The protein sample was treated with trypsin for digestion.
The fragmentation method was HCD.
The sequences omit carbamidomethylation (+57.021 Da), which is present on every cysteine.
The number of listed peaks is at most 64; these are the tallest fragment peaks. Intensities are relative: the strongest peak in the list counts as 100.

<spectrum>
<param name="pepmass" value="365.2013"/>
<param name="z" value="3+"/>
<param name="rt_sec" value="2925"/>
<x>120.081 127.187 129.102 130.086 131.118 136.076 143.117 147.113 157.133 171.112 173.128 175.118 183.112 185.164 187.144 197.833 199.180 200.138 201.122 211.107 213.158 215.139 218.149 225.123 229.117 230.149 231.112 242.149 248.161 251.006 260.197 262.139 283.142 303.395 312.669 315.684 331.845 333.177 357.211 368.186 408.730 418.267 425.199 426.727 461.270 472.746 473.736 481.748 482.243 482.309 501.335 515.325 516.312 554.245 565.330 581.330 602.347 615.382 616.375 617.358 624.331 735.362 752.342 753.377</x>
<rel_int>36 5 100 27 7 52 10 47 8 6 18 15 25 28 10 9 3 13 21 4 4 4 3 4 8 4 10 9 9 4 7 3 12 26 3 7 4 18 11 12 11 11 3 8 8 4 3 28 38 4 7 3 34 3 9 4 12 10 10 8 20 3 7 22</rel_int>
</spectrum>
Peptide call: IQVEYKGEK 0.99
PTMs: none; Formula: C49H80N12O16; Calculated mass: 1092.5815 Da; Error: +0.5 ppm; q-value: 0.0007; Precursor neutral mass: 1092.582 Da
Assigned peaks:
  147.113 y1+
  333.177 y3+
  461.270 y4+
  624.331 y5+
  312.669 y5++
  753.377 y6+
  426.727 y7++
  242.149 b2+
  129.102 y1-H2O+
  130.086 y1-NH3+
  735.362 y6-H2O+
  368.186 y6-H2O++
  481.748 y8-H2O++
  482.243 y8-NH3++
  225.123 b2-NH3+
  136.076 Y immonium